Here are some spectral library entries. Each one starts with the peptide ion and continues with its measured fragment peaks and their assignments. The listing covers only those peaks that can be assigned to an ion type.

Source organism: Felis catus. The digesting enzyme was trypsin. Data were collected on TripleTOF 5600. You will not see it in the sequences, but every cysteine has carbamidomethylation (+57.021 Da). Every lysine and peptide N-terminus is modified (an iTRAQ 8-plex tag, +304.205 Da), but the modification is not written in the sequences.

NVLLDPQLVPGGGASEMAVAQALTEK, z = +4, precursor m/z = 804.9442
	859.513:1000 = b5
	518.320:286 = b2
	631.404:286 = b3
	1084.627:267 = b7
	744.485:251 = b4
	419.254:201 = b1
	681.402:180 = y3
	451.314:167 = y1
	1064.623:108 = y7
	580.355:98 = y2
	794.485:98 = y4
	865.527:83 = y5
	490.327:57 = a2
	1921.013:57 = y17
	200.103:41 = internal-AQ
	305.211:36 = intact tag
	1197.707:35 = b8
	212.102:28 = internal-PGG
	603.402:27 = a3
	342.202:26 = internal-LLD
	1163.687:26 = y8
	562.348:25 = y2-H2O
	956.575:25 = b6
	993.563:24 = y6
	960.980:23 = y17++
	438.269:21 = internal-PQLV
How sure: very high